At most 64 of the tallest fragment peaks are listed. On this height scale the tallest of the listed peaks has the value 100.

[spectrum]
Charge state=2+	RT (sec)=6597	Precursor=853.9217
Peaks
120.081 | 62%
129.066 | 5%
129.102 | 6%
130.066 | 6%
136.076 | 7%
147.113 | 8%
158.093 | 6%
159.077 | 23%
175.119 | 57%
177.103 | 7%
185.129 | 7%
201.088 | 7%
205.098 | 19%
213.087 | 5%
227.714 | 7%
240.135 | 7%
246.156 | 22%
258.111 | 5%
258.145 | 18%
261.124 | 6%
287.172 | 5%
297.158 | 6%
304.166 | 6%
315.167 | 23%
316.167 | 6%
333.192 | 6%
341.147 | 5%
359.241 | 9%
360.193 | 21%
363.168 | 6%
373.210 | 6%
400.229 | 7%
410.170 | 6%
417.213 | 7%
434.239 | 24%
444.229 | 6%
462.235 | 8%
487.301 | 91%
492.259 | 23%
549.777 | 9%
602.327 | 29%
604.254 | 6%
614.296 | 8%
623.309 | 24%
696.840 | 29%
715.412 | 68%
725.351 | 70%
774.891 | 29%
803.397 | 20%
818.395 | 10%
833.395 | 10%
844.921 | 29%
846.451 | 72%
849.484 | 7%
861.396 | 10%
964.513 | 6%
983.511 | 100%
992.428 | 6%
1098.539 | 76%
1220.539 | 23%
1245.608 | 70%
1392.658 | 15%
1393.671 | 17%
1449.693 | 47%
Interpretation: TGVGFFDHMLDQLAR - 0.99
Molecular formula: C76H115N21O22S
Precursor mass error: +2.5 ppm
Share of listed intensity explained: 86%
Backbone bonds with an ion: 14 of 14
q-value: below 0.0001
Taxon: Paracoccus denitrificans
Measured neutral mass: 1705.829 Da
Fragment matches:
m/z 120.081: F immonium
m/z 158.093: y1-17
m/z 159.077: b2
m/z 175.119: y1
m/z 177.103: internal-GF-28
m/z 185.129: internal-LA
m/z 205.098: internal-GF
m/z 240.135: b3-18
m/z 246.156: y2
m/z 258.145: b3
m/z 287.172: a4
m/z 297.158: b4-18
m/z 304.166: internal-VGF
m/z 315.167: b4
m/z 359.241: y3
m/z 410.170: internal-FFD
m/z 434.239: a5
m/z 444.229: b5-18
m/z 462.235: b5
m/z 487.301: y4
m/z 492.259: y8^2
m/z 549.777: y9^2
m/z 602.327: y5
m/z 614.296: y10-18^2
m/z 623.309: y10^2
m/z 696.840: y11^2
m/z 715.412: y6
m/z 725.351: y12^2
m/z 774.891: y13^2
m/z 803.397: y14^2
m/z 833.395: a8
m/z 844.921: prec-18^2
m/z 846.451: y7
m/z 861.396: b8
m/z 983.511: y8
m/z 992.428: b9
m/z 1098.539: y9
m/z 1220.539: b11
m/z 1245.608: y10
m/z 1449.693: y12

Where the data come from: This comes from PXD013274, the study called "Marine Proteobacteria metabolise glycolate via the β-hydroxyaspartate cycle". Species of origin: Paracoccus denitrificans PD1222. The digestion used trypsin. MS/MS acquired on Q Exactive.